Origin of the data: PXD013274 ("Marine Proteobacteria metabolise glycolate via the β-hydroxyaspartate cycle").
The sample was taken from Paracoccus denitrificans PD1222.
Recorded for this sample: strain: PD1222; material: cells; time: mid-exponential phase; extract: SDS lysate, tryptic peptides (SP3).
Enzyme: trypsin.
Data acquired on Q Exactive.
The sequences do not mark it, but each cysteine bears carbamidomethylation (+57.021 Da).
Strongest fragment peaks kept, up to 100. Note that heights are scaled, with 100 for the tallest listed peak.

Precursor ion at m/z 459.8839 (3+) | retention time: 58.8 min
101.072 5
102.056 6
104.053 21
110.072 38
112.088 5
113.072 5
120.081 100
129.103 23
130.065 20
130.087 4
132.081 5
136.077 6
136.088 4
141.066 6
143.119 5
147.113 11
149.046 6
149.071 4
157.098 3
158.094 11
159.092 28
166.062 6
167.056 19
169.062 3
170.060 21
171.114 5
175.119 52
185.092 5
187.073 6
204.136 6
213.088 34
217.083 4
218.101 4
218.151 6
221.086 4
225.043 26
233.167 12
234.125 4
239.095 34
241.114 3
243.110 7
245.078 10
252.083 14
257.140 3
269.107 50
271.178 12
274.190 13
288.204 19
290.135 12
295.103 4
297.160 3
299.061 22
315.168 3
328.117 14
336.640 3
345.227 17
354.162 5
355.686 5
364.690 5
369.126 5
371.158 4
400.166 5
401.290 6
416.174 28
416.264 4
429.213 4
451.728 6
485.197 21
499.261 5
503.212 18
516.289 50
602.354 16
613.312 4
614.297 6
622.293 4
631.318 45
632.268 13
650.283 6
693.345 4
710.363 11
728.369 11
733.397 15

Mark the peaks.
175.119 -> y1 +R | 274.190 -> y2 +V | 345.227 -> y3 +A | 516.289 -> y5 +GN | 631.318 -> y6 +D | 728.369 -> y7 +P | 364.690 -> y7²⁺ | 269.107 -> b2 +MH | 416.174 -> b3 +F | 503.212 -> b4 +S | 650.283 -> b5 +F | 158.094 -> y1-NH3 | 499.261 -> y5-NH3 | 613.312 -> y6-H2O | 614.297 -> y6-NH3 | 710.363 -> y7-H2O | 355.686 -> y7-H2O²⁺ | 429.213 -> y8-H2O²⁺ | 485.197 -> b4-H2O | 632.268 -> b5-H2O | 241.114 -> a2 | 143.119 -> internal AV-CO | 171.114 -> internal AV | 185.092 -> internal PD-CO | 213.088 -> internal PD | 243.110 -> internal GNA | 104.053 -> M immonium | 110.072 -> H immonium | 112.088 -> R-NH3 immonium | 120.081 -> F immonium

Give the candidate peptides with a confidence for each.
MHFSFPDGNAVR
Confidence: 0.99
Not ruled out: n/a

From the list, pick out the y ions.
y1, y2, y3, y5, y6 and y7.

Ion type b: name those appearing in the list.
b2, b3, b4 and b5.